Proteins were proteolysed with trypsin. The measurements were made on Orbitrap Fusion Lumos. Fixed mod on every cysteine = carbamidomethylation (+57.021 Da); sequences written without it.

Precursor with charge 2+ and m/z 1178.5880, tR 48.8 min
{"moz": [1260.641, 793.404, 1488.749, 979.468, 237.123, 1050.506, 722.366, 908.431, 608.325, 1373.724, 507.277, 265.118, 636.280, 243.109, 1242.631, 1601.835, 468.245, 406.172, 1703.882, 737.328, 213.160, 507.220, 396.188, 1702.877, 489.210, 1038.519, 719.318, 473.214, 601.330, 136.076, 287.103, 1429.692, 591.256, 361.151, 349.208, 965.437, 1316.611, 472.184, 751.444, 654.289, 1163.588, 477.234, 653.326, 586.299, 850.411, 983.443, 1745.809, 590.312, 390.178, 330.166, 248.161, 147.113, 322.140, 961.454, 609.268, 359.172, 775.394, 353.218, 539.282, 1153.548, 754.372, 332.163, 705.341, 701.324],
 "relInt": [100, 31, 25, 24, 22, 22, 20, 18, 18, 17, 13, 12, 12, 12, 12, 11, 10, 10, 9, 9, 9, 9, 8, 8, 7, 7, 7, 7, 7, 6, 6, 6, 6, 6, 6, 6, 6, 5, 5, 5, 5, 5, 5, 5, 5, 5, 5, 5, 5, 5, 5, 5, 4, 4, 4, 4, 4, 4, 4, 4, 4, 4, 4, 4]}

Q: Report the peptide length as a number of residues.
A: Number of residues: 23.

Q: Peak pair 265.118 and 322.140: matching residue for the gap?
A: The separation is 57.022, consistent with glycine (G) at residue mass 57.021.

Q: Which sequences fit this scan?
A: {"TYGGQFTIDLPLAADANTGTTTK": "99%"}

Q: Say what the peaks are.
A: 1260.64 = y13; 793.40 = y8; 1488.75 = y15; 979.47 = y10; 237.12 = a2; 1050.51 = y11; 722.37 = y7; 908.43 = y9; 608.33 = y6; 1373.72 = y14; 507.28 = y5; 265.12 = b2; 636.28 = b6-H2O; 243.11 = internal GGQ; 1242.63 = y13-H2O; 1601.84 = y16; 468.25 = internal PLAAD; 406.17 = internal YGGQ; 1703.88 = y17 isotope; 737.33 = b7-H2O; 507.22 = b5; 1702.88 = y17; 489.21 = b5-H2O; 136.08 = imm(Y); 361.15 = b4-H2O; 349.21 = y3; 965.44 = b9-H2O; 654.29 = b6; 1163.59 = y12; 477.23 = internal FTID; 850.41 = b8-H2O; 983.44 = b9; 590.31 = y6-H2O; 390.18 = internal GGQF; 330.17 = internal TID; 248.16 = y2; 147.11 = y1; 322.14 = b3; 961.45 = y10-H2O; 775.39 = y8-H2O; 353.22 = internal PLAA; 539.28 = internal PLAADA; 705.34 = y7-NH3

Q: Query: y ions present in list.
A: y1, y2, y3, y5, y6, y7, y8, y9, y10, y11, y12, y13, y14, y15, y16 and y17.

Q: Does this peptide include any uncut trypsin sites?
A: No site was missed.

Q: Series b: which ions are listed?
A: b2, b3, b5, b6 and b9.

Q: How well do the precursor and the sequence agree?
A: A theoretical m/z of 1178.5870 puts the error at +0.9 ppm.